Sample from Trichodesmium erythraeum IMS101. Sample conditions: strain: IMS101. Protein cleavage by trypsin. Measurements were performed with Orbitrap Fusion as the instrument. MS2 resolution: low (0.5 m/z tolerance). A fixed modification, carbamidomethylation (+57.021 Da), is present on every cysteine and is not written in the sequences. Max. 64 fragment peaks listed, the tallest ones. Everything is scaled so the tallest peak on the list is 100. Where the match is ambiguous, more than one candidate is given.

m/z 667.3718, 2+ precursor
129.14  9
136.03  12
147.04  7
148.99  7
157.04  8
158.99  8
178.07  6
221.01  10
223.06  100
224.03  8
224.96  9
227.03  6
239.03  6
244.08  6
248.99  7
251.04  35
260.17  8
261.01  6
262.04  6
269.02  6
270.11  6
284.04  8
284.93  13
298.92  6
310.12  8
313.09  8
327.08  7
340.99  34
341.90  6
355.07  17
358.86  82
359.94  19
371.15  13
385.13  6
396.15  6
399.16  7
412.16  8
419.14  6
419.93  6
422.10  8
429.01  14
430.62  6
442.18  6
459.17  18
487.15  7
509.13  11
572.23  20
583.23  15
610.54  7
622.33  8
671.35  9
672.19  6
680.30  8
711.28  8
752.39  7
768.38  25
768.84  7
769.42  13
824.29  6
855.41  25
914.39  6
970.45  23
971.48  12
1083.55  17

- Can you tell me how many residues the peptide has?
  Residue count: 12.

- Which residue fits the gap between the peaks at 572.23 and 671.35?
  The residue matching the gap of 99.12 is valine (V), residue mass 99.07.

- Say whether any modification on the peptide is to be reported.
  No reportable modification.

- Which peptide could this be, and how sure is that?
  SYLDSPVLAQIK
ID confidence: very strong, 99%

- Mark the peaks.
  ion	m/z
a_2	223.06
b_2	251.04
y_7	768.38
y_8	855.41
y_9	970.45
y_5	572.23
y_4	459.17
y_10	1083.55
y_3-NH3	371.15
immonium Y	136.03
y_9 iso1	971.48
y_6	671.35
y_2	260.17
y_1	147.04
y_4-NH3	442.18